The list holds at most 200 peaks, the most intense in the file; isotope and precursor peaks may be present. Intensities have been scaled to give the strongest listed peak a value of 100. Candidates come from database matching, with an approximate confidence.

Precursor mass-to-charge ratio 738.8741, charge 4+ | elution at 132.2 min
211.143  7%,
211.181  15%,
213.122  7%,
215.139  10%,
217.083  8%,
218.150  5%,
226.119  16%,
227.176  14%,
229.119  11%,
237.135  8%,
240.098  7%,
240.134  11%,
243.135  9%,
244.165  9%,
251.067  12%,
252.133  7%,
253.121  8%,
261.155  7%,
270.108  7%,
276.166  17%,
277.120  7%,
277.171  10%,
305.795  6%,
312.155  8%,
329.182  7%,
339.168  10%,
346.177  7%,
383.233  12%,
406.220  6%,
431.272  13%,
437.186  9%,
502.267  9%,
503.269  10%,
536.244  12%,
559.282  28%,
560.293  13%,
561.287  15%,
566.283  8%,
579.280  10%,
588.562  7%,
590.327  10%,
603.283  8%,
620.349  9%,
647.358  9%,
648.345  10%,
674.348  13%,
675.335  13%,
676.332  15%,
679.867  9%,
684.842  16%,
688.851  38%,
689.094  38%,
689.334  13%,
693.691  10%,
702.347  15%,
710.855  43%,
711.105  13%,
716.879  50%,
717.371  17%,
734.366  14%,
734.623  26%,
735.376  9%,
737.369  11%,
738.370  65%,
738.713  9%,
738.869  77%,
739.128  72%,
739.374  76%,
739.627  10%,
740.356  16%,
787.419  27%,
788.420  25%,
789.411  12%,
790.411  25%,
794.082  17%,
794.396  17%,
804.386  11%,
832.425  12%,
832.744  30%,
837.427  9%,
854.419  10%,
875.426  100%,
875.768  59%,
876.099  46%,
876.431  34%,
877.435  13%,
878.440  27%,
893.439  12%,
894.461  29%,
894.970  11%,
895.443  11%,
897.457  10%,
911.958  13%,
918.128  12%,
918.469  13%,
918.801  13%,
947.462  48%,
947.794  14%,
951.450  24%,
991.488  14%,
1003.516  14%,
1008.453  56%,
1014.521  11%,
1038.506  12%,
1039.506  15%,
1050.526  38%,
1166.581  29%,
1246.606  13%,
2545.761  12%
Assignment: LSKEDIERMVQEAEKYKAEDEKQR
Est. probability: 0.90
Other contenders: none
Mods: none
Calculated monoisotopic mass: 2951.4658 Da
Precursor mass error: +0.5 ppm
Explained intensity: 19%
Cleavages seen: 10 of 23
What each peak is:
- 875.426: y7
- 688.851: y22^4
- 876.431: y7 M+1
- 1166.581: y9
- 734.623: precursor-NH3^4
- 794.082: y19^3
- 991.488: y16^2
- 734.366: precursor-H2O^4
- 1003.516: y8
- 918.801: y22^3 M+2
- 431.272: y3
- 675.335: y5
- 918.469: y22^3 M+1
- 877.435: y7 M+2
- 832.425: y20^3
- 918.128: y22^3
- 804.386: y6
- 502.267: y8^2

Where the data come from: Organism(s): Homo sapiens. Sample conditions: material: colon mucosa biopsy; clinical group: rheumatoid arthritis, gastrointestinal healthy; method: label-free LC-MS/MS, Q Exactive Plus, positive DDA. The protein sample was treated with trypsin for digestion. The method of fragmentation was HCD.